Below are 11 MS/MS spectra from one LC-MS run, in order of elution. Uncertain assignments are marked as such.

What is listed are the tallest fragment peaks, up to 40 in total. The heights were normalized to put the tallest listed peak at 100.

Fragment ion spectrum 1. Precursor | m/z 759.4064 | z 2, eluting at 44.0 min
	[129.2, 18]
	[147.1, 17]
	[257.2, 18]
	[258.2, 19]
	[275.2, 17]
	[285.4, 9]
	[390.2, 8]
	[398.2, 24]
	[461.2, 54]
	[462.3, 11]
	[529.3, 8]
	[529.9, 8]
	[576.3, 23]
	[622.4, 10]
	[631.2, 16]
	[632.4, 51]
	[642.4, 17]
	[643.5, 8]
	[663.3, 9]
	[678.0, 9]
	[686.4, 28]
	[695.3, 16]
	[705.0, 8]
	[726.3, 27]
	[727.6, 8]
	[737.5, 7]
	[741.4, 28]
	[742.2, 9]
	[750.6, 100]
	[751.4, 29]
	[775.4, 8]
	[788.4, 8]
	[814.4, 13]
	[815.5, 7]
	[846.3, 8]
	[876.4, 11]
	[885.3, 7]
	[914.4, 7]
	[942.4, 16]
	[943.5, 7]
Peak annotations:
147.1: y1
275.2: y2
461.2: y4
576.3: y5
775.4: y8
876.4: y9
398.2: b3
642.4: b5
814.4: b7
942.4: b9
529.3: b10(2+)
622.4: b12(2+)
258.2: y2-17
726.3: b6-17
129.2: a1 or y1-18
257.2: a2 or y2-18
686.4: b13(2+) or y7-18
750.6: precursor-18(2+)
462.3: y4 13C
643.5: b5 13C
815.5: b7 13C
943.5: b9 13C
Hits:
1. RKLPFTAGAN(deam)GEQK (confident)
Molecular formula: C66H108N20O21 | Calculated mass: 1516.7998 Da | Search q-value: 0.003

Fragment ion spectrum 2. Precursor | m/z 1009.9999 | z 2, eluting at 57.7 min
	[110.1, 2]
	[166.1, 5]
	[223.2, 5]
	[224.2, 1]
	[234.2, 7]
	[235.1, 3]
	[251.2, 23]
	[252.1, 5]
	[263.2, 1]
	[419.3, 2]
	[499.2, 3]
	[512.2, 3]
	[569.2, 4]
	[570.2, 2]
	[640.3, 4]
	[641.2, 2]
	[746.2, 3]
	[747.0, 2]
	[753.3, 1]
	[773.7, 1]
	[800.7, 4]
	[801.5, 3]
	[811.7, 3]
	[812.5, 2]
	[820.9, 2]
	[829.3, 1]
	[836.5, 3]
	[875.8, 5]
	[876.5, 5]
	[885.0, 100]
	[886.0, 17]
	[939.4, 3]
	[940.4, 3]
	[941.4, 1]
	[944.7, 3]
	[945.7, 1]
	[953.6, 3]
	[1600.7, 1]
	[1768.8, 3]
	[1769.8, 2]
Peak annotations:
512.2: y4
569.2: y5
640.3: y6
753.3: y7
939.4: y8
251.2: b2
419.3: b4
836.5: b9
234.2: b2-17
223.2: a2
110.1: immonium H
Hits:
1. LHPASGADSKDWLAGPHMK with an M+1 precursor (probable)
Molecular formula: C89H136N26O26S | Calculated mass: 2016.9840 Da | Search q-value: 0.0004

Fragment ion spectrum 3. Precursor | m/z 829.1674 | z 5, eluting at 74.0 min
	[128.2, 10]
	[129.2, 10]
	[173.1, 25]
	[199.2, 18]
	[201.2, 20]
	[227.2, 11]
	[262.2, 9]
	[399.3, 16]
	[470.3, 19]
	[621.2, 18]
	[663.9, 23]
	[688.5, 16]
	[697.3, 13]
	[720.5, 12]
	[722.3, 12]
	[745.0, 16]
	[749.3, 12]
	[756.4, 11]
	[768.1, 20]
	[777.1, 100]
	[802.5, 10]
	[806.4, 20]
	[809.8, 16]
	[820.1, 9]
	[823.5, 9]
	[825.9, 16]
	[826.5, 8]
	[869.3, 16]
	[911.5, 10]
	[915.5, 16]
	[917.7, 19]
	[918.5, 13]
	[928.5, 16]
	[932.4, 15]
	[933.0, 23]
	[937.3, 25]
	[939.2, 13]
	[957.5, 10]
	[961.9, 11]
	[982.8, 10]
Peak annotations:
262.2: y2
399.3: y3
470.3: y4
826.5: y7
756.4: y19(3+)
917.7: y23(3+)
201.2: b2
806.4: b7
173.1: a2
Hits:
1. VTVS(ph)SDHEEVDNPEEKPEEEKEEVIDDQENLAHSR (unlikely)
2. VTVSS(ph)DHEEVDNPEEKPEEEKEEVIDDQENLAHSR (unlikely)

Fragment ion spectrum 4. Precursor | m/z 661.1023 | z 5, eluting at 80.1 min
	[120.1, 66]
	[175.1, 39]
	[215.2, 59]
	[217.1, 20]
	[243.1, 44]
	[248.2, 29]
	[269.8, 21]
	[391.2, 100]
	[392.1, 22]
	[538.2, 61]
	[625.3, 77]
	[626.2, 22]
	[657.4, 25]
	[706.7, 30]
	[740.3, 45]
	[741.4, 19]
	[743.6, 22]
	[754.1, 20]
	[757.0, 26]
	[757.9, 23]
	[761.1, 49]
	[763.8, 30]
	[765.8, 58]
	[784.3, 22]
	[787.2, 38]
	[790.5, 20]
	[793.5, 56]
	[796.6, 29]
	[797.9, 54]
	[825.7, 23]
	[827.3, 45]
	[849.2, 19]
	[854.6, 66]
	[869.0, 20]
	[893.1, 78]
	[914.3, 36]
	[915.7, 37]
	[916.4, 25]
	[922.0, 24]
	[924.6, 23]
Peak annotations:
175.1: y1
391.2: y3
538.2: y4
269.8: y4(2+)
625.3: y5
740.3: y6
827.3: y7
914.3: y8
793.5: y14(2+)
243.1: b2
915.7: b15(2+)
796.6: b20(3+)
825.7: b21(3+)
854.6: b22(3+)
922.0: b24(3+)
215.2: a2
784.3: y20(3+) or y14-18(2+)
657.4: precursor-18(5+)
120.1: immonium F
392.1: y3 13C
626.2: y5 13C
741.4: y6 13C
Hits:
1. LEEEALHEYREDSNDKISEVSSDSFTDR with an M+1 precursor (probable)
Molecular formula: C137H210N38O57 | Calculated mass: 3299.4702 Da | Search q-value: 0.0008

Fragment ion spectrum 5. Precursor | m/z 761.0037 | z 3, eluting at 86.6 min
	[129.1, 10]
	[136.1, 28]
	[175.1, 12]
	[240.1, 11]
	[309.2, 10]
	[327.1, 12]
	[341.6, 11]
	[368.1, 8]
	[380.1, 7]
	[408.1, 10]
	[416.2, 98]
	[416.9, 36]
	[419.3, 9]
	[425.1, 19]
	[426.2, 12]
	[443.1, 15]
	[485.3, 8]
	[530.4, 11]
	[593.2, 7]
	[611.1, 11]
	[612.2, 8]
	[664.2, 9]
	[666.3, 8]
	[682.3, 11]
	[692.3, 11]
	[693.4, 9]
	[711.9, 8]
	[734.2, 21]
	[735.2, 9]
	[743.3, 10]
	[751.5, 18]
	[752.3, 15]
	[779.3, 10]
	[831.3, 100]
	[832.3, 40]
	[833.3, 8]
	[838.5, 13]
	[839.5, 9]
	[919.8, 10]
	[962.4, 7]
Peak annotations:
175.1: y1
419.3: y3
734.2: y6
368.1: y6(2+)
831.3: y7
416.2: y7(2+)
962.4: y8
530.4: y9(2+)
919.8: y17(2+)
443.1: b4
682.3: b7
327.1: b3-17
425.1: b4-18
593.2: b6-18
664.2: b7-18
611.1: b6 or b12(2+)
136.1: immonium Y
735.2: y6 13C
832.3: y7 13C
Hits:
1. QQSVPAASSYDSPMPPSMEDR with an M+1 precursor (probable)
Molecular formula: C94H146N26O36S2 | Calculated mass: 2278.9834 Da | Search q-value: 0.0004

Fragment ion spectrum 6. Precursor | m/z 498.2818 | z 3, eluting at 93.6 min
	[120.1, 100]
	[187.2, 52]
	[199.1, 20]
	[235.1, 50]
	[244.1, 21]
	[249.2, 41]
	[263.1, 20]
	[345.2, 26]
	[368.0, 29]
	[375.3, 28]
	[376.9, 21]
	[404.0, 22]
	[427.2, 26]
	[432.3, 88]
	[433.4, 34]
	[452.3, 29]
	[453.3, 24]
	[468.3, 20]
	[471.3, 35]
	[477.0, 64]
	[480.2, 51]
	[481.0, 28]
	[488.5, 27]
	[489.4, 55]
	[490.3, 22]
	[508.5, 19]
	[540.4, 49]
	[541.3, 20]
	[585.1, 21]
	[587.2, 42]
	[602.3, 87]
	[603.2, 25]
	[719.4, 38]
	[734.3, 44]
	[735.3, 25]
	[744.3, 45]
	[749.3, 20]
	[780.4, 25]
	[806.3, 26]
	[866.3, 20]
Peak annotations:
345.2: y3
432.3: y4
602.3: y6
749.3: y7
375.3: y7(2+)
806.3: y8
404.0: y8(2+)
477.0: y9(2+)
427.2: b4
540.4: b5
744.3: b7
468.3: y9-18(2+)
120.1: immonium F
433.4: y4 13C
541.3: b5 13C
Hits:
1. K(cam)AGLLFGM(ox)GLSGIR (possible)
2. (cam)-KAGLLFGM(ox)GLSGIR (unlikely)

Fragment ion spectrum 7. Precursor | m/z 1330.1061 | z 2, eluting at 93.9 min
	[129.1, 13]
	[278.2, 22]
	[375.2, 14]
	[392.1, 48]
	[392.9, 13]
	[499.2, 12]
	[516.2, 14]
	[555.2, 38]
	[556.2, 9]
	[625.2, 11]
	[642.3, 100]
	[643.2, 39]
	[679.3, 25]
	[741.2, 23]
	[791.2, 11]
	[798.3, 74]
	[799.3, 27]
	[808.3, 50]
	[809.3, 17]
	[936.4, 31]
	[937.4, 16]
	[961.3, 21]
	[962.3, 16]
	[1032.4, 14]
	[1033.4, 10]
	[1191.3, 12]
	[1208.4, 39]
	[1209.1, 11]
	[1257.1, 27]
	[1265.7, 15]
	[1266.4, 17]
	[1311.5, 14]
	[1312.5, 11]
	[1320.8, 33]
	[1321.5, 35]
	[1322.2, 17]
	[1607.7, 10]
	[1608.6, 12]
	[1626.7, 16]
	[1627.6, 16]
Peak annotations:
278.2: y2
392.1: y3
555.2: y4
642.3: y5
741.2: y6
798.3: y7
961.3: y8
1032.4: y9
1607.7: y14
1208.4: y21(2+)
1265.7: y22(2+)
516.2: b5
679.3: b6
808.3: b7
936.4: b8
1311.5: b11
1626.7: b14
1191.3: b21(2+)
129.1: y1-18
375.2: y3-17
625.2: y5-17
499.2: b5-17
791.2: b7-17
1608.6: b14-18
1320.8: precursor-18(2+)
1321.5: precursor-17(2+)
556.2: y4 13C
643.2: y5 13C
799.3: y7 13C
809.3: b7 13C
937.4: b8 13C
962.3: y8 13C
1312.5: b11 13C
1627.6: b14 13C
Hits:
1. KDSGQYEKDFLEADAYGVSYNMK with an M+1 precursor (confident)
Molecular formula: C117H172N28O41S | Calculated mass: 2657.1955 Da | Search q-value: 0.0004

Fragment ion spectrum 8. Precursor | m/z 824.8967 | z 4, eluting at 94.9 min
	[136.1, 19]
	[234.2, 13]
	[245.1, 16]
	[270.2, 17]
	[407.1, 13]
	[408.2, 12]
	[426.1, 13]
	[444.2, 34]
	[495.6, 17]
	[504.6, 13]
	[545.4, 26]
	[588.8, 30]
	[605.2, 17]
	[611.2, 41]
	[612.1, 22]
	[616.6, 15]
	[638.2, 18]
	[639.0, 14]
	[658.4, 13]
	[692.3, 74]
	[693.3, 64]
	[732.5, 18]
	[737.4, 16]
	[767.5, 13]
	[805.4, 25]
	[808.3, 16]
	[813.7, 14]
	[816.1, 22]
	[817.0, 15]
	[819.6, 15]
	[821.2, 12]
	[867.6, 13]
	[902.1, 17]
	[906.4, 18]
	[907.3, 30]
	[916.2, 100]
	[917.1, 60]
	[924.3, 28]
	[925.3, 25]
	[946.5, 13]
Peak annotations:
444.2: y4
737.4: y7
867.6: y16(2+)
916.2: y17(2+)
692.3: y19(3+)
611.2: b6 or y17(3+)
136.1: immonium Y
Hits:
1. QQSVPAASSYDSPM(ox)PPSMEDRAPLPPVPAEK with an M+1 precursor (possible)

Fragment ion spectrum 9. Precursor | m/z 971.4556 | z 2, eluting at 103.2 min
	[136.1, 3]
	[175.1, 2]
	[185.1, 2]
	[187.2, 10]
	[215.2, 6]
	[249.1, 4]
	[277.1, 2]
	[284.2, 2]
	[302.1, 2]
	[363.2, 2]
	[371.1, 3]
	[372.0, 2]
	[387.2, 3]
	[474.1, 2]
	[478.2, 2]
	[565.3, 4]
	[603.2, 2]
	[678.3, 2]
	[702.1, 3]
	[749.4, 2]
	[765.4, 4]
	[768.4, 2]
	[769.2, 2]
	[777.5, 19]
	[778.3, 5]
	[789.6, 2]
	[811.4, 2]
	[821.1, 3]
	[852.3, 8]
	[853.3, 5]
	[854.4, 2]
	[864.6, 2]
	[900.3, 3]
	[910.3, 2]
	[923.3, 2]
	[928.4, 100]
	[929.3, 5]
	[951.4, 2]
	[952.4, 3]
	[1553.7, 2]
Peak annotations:
175.1: y1
363.2: y3
478.2: y4
565.3: y5
678.3: y6
765.4: y7
777.5: y14(2+)
821.1: y15(2+)
215.2: b2
302.1: b3
768.4: y14-18(2+)
284.2: b3-18
371.1: b4-18
187.2: a2
Hits:
1. TISSPAW(diox)SEVSSLSDSTR (probable)
Molecular formula: C80H128N22O34 | Calculated mass: 1940.8963 Da | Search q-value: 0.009

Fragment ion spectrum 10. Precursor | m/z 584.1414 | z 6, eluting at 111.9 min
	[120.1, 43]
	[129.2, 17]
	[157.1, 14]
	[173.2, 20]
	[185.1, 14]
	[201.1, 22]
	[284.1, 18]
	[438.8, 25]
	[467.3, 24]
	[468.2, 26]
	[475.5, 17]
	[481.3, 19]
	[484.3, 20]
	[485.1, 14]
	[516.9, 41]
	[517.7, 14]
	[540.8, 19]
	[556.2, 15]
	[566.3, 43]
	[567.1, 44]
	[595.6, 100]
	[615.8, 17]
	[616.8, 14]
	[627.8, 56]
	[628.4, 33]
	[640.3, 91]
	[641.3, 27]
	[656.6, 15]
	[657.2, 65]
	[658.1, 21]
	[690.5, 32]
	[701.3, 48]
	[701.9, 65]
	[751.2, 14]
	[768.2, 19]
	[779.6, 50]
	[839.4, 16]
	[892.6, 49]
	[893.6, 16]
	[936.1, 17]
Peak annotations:
640.3: y6
768.2: y7
839.4: y8
484.3: y9(2+)
540.8: y10(2+)
627.8: y12(2+)
701.3: y13(2+)
779.6: y15(2+)
892.6: y17(2+)
595.6: y17(3+)
936.1: y18(2+)
690.5: y20(3+)
481.3: b9(2+)
516.9: b10(2+)
566.3: b11(2+)
615.8: b12(2+)
157.1: y1-18
751.2: y14(2+) or y22-18(3+)
120.1: immonium F
641.3: y6 13C
Hits:
1. VDALHC(cam)PPAAVVTVTPSPEGVFSSLQAKPSPSPR with an M+1 precursor (confident)
Molecular formula: C155H248N42O48S | Calculated mass: 3497.7977 Da | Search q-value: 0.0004

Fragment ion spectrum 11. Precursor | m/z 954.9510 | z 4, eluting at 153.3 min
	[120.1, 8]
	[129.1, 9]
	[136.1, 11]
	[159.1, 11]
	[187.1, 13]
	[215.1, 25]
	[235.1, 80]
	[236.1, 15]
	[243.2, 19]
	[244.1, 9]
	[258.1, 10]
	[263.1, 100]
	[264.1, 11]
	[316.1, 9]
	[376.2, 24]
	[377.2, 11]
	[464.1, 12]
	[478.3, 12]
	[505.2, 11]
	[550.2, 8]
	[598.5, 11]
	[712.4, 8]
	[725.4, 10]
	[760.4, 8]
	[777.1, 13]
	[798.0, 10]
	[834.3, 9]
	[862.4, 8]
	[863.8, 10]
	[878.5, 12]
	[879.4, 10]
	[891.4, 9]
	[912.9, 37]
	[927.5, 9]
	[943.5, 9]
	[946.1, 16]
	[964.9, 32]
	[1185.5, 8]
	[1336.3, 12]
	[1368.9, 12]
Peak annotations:
377.2: y3
464.1: y4
598.5: y10(2+)
712.4: y12(2+)
777.1: y13(2+)
834.3: y14(2+)
912.9: y23(3+)
964.9: y25(3+)
263.1: b2
376.2: b3
505.2: b4
129.1: y1-18
258.1: y2-18
235.1: a2
120.1: immonium F
136.1: immonium Y
Hits:
1. DFLEADAYGVSYNM(ox)KADIEDELDKTIELFSTEK with an M+1 precursor (probable)
Molecular formula: C168H255N37O62S | Calculated mass: 3814.7659 Da | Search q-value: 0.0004

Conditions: The proteins were cleaved with trypsin. The technique used to fragment the peptides was HCD. Fragment m/z values are accurate only to about 0.5.